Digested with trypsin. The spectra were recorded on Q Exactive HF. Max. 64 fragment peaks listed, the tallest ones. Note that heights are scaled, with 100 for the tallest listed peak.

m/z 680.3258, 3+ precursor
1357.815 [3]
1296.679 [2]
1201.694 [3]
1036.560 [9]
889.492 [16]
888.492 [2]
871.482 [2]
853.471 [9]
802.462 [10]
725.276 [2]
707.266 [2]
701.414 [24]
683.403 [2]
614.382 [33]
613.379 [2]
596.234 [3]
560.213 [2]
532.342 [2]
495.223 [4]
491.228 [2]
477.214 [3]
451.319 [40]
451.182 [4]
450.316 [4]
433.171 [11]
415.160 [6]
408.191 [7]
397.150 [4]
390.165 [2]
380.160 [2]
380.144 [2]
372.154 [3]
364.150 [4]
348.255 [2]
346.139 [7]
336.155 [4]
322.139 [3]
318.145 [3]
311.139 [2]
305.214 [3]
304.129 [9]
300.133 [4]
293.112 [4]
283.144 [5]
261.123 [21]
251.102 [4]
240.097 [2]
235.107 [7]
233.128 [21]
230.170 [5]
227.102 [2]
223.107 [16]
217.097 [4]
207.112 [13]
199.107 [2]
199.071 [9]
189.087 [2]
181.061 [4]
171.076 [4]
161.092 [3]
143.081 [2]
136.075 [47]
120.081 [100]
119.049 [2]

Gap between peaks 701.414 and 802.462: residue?
The spacing of 101.048 matches threonine (T), whose residue mass is 101.048.

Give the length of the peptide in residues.
Its length is 14 residues.

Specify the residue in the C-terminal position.
Lysine (K)

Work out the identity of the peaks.
imm(F) 120.081
imm(Y) 136.075
a(2) 189.087
b(2)-H2O 199.071
internal EP-CO 199.107
internal SF-CO 207.112
internal SF-H2O 217.097
internal SY-CO 223.107
internal EP 227.102
internal PY-CO 233.128
internal SF 235.107
internal SY 251.102
internal PY 261.123
internal YF-CO 283.144
internal YE 293.112
internal SFS-H2O 304.129
intact tag 305.214
internal YF 311.139
internal SFS 322.139
a(3) 336.155
b(3)-H2O 346.139
b(3) 364.150
internal YEP-H2O 372.154
internal SYE 380.144
internal YEP 390.165
internal PYF 408.191
b(4)-H2O 433.171
b(4) 451.182
y(1) 451.319
internal PYFS 495.223
b(5)-H2O 596.234
y(2) 614.382
y(3)-H2O 683.403
y(3) 701.414
b(6)-H2O 725.276
y(4) 802.462
y(5)-H2O 871.482
y(5) 889.492
y(6) 1036.560
y(8) 1296.679

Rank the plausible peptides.
[Acetyl]-SSFSYEPYFSTSYK[TMTpro] [0.99]

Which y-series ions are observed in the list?
y1, y2, y3, y4, y5, y6 and y8.

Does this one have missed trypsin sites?
There are none.

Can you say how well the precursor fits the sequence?
The calculated m/z equals 680.3250; accordingly, the error equals +1.1 ppm.